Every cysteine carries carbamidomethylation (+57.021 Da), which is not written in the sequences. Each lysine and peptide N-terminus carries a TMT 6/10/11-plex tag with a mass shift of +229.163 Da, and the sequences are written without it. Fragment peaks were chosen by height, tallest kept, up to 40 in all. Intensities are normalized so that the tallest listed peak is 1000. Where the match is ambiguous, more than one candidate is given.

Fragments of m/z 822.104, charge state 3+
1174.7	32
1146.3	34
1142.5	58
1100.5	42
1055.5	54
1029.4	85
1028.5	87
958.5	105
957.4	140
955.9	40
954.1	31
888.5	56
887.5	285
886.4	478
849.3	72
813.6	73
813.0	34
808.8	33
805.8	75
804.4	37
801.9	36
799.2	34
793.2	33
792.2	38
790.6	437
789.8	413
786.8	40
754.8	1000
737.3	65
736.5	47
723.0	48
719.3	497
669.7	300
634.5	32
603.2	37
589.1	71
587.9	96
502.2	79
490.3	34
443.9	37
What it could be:
1. YQISQPEVYVAAPGESLEVR (0.90)
PTMs: only the fixed ones | Molecular formula: C108[13C]4H175N26[15N]O35 | Calculated mass: 2463.2848 Da | Matched intensity: 62% | Cleavages seen: 6 of 19 | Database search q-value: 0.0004 | Precursor neutral mass: 2463.290 Da
Peak annotations: 587.9: b8++, 603.2: y5, 719.3: b10++, 754.8: b11++, 789.8: b12++, 849.3: b5, 886.4: y8, 887.5: y8 isotope, 957.4: y9, 958.5: y9 isotope, 1028.5: y10, 1174.7: b8

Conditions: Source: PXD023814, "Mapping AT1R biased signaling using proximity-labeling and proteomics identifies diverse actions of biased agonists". Sample origin: Homo sapiens. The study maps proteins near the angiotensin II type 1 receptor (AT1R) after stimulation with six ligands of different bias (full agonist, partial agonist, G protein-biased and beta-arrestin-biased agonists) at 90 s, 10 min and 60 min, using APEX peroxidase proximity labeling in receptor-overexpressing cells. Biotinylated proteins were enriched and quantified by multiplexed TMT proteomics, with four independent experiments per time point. Experimental condition: material: cells (streptavidin-enriched proximity-labeled proteins); genotype: doxycycline-inducible AT1R-APEX overexpression; extract: biotin-streptavidin enrichment; method: TMT multiplexed labeling, Orbitrap. The digesting enzyme was trypsin. Precursors were fragmented using CID. MS2 resolution: low (0.5 m/z tolerance).